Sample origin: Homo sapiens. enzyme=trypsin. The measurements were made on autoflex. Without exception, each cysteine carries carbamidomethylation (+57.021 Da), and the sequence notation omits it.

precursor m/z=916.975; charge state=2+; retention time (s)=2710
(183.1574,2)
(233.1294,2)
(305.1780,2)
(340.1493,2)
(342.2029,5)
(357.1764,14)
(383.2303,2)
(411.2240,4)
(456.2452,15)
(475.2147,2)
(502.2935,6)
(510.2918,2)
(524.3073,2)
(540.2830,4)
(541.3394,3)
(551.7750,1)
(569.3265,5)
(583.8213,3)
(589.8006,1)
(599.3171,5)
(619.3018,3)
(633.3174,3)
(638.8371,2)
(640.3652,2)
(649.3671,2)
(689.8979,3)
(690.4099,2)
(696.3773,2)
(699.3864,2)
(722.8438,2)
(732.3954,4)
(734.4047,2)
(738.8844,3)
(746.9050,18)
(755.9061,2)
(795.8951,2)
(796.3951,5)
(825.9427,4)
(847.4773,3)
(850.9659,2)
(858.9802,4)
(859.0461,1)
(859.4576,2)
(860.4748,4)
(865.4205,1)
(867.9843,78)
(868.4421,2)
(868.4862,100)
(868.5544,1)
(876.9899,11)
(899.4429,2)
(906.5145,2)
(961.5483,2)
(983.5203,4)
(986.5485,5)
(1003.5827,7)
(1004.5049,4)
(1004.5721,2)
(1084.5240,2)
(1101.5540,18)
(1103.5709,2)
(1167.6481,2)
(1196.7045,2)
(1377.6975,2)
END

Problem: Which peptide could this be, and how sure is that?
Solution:
1. LNEVLYPPLRPS(+79.97)QAR, confident

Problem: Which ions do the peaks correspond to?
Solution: y8+ 1004.50, y9+ +P 1101.55, y11+ +LY 1377.70, y12++ +V 738.88, b3+ +LNE 357.18, b4+ +V 456.25, b5+ +L 569.33, b6+ +Y 732.40, y5-H3PO4+ 540.28, y6-H3PO4+ 696.38, y8-H3PO4+ 906.51, y9-H3PO4+ 1003.58, y9-NH3+ 1084.52, y9-H3PO4++ 502.29, y10-H3PO4++ 583.82, y11-H3PO4++ 640.37, y12-H3PO4++ 689.90, b3-NH3+ 340.15, parent-H3PO4++ 867.98, int EVL 342.20, parent-H3PO4++ 13C 868.49

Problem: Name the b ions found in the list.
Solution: b3, b4, b5 and b6.

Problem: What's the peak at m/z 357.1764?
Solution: m/z 357.1764 = b3+; the first 3 residues (LNE), charge 1+.

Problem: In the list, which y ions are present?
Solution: y8, y9, y11 and y12.

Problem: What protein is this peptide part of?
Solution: 1-phosphatidylinositol 4,5-bisphosphate phosphodiesterase beta-3 (PLCB3, Q01970), residues 259 to 273.